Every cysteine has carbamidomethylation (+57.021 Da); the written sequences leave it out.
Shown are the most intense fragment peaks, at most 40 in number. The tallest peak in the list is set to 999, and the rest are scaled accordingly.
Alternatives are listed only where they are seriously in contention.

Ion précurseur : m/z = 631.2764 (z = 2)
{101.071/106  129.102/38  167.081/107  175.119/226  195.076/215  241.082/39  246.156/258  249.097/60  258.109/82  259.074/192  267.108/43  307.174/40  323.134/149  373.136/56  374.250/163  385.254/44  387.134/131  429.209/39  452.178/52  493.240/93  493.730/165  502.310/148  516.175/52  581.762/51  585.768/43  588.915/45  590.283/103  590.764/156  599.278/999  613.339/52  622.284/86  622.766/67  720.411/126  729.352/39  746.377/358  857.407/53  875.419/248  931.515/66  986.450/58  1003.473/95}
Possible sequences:
* (pyro)-QM(ox)QEDEQKAR, 0.99
Formula: C49H80N16O21S
Monoisotopic mass: 1260.5405 Da
Explained intensity: 80%
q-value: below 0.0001
From protein: Paralemmin-1 (Palm, Q9Z0P4)
Position in protein: 73-82
Explained peaks: Q immonium = 101.071, y1 = 175.119, b2-CH4SO = 195.076, y2 = 246.156, int. QE = 258.109, b2 = 259.074, y5-H2O++ = 307.174, b3-CH4SO = 323.134, int. QED = 373.136, y3 = 374.250, b3 = 387.134, y7-H2O++ = 429.209, b4-CH4SO = 452.178, y8-H2O++ = 493.240, y8-NH3++ = 493.730, y4 = 502.310, b4 = 516.175, parent-CH4SO++ = 599.278, y5-H2O = 613.339, parent-NH3++ = 622.766, y6-NH3 = 729.352, y6 = 746.377, y7-H2O = 857.407, y7 = 875.419, y8-NH3 = 986.450, y8 = 1003.473

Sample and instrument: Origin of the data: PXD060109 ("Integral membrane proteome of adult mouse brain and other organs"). Organism of origin: Mus musculus. Conditions of this sample: genotype: wild type; material: forebrain; extract: integral membrane fraction (carbonate-extracted); time: adult. Protease for the digest: trypsin.